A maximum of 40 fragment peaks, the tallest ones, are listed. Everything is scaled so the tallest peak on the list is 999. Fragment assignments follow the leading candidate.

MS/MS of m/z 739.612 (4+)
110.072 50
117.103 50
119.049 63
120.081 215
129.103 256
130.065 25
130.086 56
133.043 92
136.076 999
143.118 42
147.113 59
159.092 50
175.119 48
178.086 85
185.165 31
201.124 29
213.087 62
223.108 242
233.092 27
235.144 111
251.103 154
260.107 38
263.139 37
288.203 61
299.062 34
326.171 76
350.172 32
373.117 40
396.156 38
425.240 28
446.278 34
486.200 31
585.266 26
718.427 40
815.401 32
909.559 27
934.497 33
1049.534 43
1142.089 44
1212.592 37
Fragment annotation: imm(F) = 120.081 | y1-H2O = 129.103 | y1-NH3 = 130.086 | imm(C(cam)) = 133.043 | imm(Y) = 136.076 | y1 = 147.113 | imm(W) = 159.092 | internal PD = 213.087 | a2 = 223.108 | b2-H2O = 233.092 | internal YV-CO = 235.144 | b2 = 251.103 | internal VC(cam) = 260.107 | internal YV = 263.139 | internal PDL = 326.171 | internal SYV = 350.172 | internal C(cam)PD = 373.117 | b3-H2O = 396.156 | internal PDLV = 425.240 | y3 = 446.278 | internal C(cam)PDL = 486.200 | y6 = 718.427 | y8 = 934.497 | y9 = 1049.534 | y19 2+ = 1142.089 | y10 = 1212.592
Candidate peptides: {"YSYVC(cam)PDLVKEFNKYDTDGSKWIK": "fairly confident, 90%"}
PTMs: carbamidomethylation on C5
Molecular formula: C136H199N31O41S
From protein: Actin-related protein 3 (ACTR3, P61158)
Location: 231-254

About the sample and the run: The sample was taken from Homo sapiens. The sample: material: peripheral blood mononuclear cells; treatment: inflammatory stimulation plus dexamethasone; extract: nuclear proteins; method: Q Exactive LC-MS/MS. Proteins were cut into peptides with trypsin. Ion dissociation was performed by HCD.